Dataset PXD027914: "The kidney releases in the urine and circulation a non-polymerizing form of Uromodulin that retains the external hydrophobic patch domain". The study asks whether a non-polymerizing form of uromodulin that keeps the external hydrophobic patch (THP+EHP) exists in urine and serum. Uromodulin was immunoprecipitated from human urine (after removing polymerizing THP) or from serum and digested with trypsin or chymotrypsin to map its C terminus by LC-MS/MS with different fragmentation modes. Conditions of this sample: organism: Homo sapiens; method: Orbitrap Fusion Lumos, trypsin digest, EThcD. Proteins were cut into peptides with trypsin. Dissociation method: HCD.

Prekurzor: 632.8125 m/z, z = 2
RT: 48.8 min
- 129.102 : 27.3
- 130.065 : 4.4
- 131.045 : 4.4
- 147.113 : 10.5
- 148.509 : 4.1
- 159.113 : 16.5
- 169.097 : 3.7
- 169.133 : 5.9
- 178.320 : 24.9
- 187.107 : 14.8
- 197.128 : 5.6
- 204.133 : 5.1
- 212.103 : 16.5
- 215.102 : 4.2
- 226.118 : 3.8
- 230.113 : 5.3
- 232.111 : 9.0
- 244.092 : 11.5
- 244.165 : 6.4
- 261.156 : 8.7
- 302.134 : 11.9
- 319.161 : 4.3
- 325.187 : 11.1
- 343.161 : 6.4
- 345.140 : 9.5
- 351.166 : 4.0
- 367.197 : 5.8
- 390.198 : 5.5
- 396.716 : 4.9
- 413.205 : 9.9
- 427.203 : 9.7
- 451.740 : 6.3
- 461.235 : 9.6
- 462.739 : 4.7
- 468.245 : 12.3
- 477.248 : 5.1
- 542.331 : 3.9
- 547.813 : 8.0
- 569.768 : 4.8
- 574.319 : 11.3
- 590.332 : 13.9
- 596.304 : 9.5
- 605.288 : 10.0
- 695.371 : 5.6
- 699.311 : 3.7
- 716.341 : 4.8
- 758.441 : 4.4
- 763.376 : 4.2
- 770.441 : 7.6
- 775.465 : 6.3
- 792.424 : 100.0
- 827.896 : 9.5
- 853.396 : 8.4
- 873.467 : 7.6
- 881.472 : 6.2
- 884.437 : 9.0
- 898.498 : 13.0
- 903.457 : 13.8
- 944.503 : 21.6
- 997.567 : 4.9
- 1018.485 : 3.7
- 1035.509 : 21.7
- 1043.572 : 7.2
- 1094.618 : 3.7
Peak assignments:
ion	m/z
y1	147.113
y3	367.197
y4	468.245
y5	596.304
y6	695.371
y7	792.424
y7++	396.716
y9	1035.509
b1	131.045
b2	230.113
b3	345.140
y1-H2O	129.102
y8-NH3	903.457
y8-H2O++	451.740
y9-NH3	1018.485
b2-H2O	212.103
int(QPV)	325.187
int(VDQ)	343.161
First choice: (carb)-SVDQPVQTGYK
Estimated confidence: fairly confident, 85%
Modified residues: carbamylation on the N-terminus
Elemental formula: C54H85N15O20
Error: +0.7 ppm
Bond coverage: 9 of 10
Precursor neutral mass: 1263.610 Da